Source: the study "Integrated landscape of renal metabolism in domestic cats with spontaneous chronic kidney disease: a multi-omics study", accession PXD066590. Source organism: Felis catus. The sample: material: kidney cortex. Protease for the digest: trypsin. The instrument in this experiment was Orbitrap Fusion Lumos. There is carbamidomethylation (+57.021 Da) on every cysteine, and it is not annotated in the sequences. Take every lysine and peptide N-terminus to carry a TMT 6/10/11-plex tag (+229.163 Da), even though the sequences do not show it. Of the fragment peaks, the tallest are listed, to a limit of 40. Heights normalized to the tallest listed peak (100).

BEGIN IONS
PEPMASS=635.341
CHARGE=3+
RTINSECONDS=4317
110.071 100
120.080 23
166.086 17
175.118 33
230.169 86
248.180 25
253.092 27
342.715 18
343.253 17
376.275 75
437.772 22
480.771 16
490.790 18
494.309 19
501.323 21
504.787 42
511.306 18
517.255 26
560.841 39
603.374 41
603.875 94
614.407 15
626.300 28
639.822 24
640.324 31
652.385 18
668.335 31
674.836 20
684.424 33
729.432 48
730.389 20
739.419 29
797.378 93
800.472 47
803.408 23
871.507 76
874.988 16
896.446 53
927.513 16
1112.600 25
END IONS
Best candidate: GITIN(+0.98)AAHVEYSTAAR - near certain, 98%
Modifications: deamidation on N5
Share of listed intensity explained: 47%
Backbone bonds with an ion: 9 of 15
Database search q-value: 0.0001
From protein: Elongation factor Tu (TUFM, A0ABI7Z494)
Location: 376-391
Residues whose order the peaks leave open: G1-T3, Y11-A15
Assigned peaks: 110.071 Imm-H, 175.118 y_1, 230.169 tag ion, 501.323 b_3, 504.787 b_8^2, 517.255 y_9^2, 614.407 b_4, 668.335 y_6, 729.432 b_5, 797.378 y_7, 800.472 b_6, 871.507 b_7, 896.446 y_8